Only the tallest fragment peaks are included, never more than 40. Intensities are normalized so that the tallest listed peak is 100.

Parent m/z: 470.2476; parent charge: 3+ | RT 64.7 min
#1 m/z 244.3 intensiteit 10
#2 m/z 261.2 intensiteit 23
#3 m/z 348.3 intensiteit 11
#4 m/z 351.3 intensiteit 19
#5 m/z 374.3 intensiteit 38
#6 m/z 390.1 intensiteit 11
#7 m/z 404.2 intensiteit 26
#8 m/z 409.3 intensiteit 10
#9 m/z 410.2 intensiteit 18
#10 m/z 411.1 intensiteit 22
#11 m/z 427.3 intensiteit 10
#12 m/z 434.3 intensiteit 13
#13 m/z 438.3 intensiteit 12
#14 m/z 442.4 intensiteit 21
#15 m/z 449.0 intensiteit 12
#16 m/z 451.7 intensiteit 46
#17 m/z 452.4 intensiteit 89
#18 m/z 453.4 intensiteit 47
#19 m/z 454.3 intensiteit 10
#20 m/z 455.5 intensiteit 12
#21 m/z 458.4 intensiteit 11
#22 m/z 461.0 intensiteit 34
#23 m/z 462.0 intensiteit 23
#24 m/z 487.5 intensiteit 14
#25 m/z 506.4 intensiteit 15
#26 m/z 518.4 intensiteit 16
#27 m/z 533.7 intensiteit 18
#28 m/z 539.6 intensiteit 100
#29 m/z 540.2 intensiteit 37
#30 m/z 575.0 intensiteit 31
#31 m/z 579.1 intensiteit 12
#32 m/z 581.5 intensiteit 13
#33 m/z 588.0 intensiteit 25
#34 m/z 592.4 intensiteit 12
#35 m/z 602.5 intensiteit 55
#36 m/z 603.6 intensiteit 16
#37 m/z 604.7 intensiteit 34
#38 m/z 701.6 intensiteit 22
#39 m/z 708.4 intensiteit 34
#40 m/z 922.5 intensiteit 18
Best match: SFLGTSDVDIIGGK - secure
PTMs: none; Monoisotopic mass: 1407.7246 Da; Precursor error: -2.5 ppm; Intensity explained: 46%; Bond coverage: 8 of 13; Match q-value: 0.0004; Order not shown by the fragments: S1-F2, G4-T5, S6-D7, G12-K14
Matched peaks: 244.3 -> y5(2+) or y3-NH3 | 261.2 -> y3 | 348.3 -> b3 | 351.3 -> y7(2+) | 374.3 -> y4 | 404.2 -> b8(2+) | 452.4 -> y9(2+) | 487.5 -> y5 | 506.4 -> b5 | 518.4 -> b10(2+) | 575.0 -> b11(2+) | 579.1 -> y12-H2O(2+) | 588.0 -> y12(2+) | 602.5 -> y6 | 701.6 -> y7 | 708.4 -> b7 | 922.5 -> b9

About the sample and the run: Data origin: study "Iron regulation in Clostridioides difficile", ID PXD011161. Sample source (organism): Clostridioides difficile 050-P50-2011. Cells lysed by sonication in urea/thiourea/CHAPS buffer, acetone precipitation, SDS-PAGE with lanes cut into 10 slices, in-gel trypsin digestion; nanoLC (self-packed C18, 80 min acetic acid/acetonitrile gradient) on an Orbitrap Elite. Sample conditions: material: cells (cytoplasmic proteome); genotype: wild type; treatment: high iron; dose: 15 µM iron; time: exponential growth phase; medium: Clostridium difficile minimal medium (CDMM). Protease: trypsin. Mass spectrometer: LTQ Orbitrap Elite. Fragmentation method: CID. Expect fragment mass errors of up to 0.5 m/z.